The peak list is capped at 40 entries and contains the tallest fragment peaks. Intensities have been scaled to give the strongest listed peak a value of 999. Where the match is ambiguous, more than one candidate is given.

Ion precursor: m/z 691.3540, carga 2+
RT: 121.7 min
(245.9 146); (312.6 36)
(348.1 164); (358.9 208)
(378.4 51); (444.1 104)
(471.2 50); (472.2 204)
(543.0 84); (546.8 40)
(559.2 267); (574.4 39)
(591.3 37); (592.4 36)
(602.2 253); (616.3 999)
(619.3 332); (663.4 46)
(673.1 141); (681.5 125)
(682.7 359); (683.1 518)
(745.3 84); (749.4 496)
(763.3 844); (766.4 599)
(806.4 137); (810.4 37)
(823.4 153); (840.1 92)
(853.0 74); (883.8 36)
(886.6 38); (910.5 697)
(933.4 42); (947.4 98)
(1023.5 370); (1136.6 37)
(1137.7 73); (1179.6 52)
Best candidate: MNILFFGPNGSGK
Probability correct: 0.99
Modified residues: none
Elemental formula: C63H96N16O17S
Precursor error: +5.4 ppm
Matched intensity: 71%
Bond coverage: 7 of 12
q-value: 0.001
Taxon: Desulfobacula toluolica
Observed mass: 1380.693 Da
Stretches of unproven order: M1-N2, P8-N9, G10-K13
Ions assigned: 616.3 = y7, 763.3 = y8, 910.5 = y9, 766.4 = b6, 1023.5 = y10, 682.7 = parent-H2O²⁺, 619.3 = b5, 559.2 = y6, 602.2 = b5-NH3, 472.2 = b4, 348.1 = y4, 823.4 = b7, 245.9 = b2, 806.4 = b7-NH3, 444.1 = y5-H2O or a4, 745.3 = y8-H2O, 591.3 = a5, 1136.6 = y11

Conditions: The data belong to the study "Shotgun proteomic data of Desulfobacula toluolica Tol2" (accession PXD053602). Organism: Desulfobacula toluolica Tol2. Cell pellets lysed in urea/thiourea buffer, reduced, alkylated, trypsin digested in solution; 1 µg peptides separated by nanoLC (25 cm C18, 240-min gradient) and analysed on an amaZon speed ETD ion trap, positive mode, top-20 MS/MS. Sample conditions: strain: Tol2; material: cells. The protein sample was treated with trypsin for digestion. Acquisition instrument: Bruker Daltonics amaZon series. Fragment tolerance: 0.5 m/z.